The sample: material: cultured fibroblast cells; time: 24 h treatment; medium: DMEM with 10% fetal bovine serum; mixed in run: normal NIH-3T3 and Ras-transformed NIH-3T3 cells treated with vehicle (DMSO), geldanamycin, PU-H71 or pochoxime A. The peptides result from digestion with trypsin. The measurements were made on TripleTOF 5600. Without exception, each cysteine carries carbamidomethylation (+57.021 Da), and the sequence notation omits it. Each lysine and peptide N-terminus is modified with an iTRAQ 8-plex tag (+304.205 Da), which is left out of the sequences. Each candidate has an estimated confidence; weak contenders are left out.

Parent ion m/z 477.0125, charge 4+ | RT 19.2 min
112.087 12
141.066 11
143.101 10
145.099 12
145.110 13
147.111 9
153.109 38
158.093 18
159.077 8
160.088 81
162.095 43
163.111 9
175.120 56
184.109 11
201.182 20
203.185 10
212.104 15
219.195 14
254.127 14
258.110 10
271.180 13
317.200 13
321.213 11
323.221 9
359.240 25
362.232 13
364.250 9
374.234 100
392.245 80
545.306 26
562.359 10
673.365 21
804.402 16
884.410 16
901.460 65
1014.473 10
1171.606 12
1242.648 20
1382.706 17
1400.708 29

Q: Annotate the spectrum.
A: y1 +R at 175.120, y3 +AL at 359.240, y5 +GE at 545.306, y7 +GA at 673.365, y8 +M at 804.402, y9 +P at 901.460, y11 +NR at 1171.606, y12 +A at 1242.648, y14 +GT at 1400.708, b1 +S at 392.245, y1-NH3 at 158.093, y2-NH3 at 271.180, y14-H2O at 1382.706, a1 at 364.250, internal-GT-H2O at 141.066, internal-GT at 159.077, internal-AGE at 258.110, imm(R-NH3) at 112.087

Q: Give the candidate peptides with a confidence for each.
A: {"SIGTANRPMGAGEALR": 0.99}